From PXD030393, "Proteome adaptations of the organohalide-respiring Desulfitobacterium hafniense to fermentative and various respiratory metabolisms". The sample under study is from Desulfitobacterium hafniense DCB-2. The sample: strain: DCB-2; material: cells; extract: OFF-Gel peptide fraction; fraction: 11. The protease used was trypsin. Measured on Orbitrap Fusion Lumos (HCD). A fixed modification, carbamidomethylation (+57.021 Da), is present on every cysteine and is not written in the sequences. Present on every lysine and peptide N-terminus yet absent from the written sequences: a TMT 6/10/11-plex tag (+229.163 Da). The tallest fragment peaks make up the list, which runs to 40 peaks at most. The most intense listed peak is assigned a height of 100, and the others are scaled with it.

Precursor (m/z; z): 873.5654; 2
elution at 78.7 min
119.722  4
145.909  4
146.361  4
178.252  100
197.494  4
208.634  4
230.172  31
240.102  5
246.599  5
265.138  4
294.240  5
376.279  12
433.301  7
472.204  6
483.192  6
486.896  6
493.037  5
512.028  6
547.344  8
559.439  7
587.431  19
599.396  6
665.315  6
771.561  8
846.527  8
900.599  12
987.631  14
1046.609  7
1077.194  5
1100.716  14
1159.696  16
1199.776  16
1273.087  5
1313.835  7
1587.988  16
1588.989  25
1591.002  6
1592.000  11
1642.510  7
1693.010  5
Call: KLAESLVNGK, 99%
Elemental formula: C70[13C]12H143N16[15N]3O21; Calculated mass: 1745.1020 Da; Intensity explained: 42%; From protein: UPF0251 protein Dhaf_1981 (Dhaf_1981, B8FRA6); Stretches of unproven order: none
Identified fragments:
whole tag	230.17
y1	376.28
y2	433.30
y3	547.34
a1	559.44
b1	587.43
b3	771.56
y6	846.53
b4	900.60
b5	987.63
y8	1046.61
b6	1100.72
y9	1159.70
b7	1199.78
b8	1313.84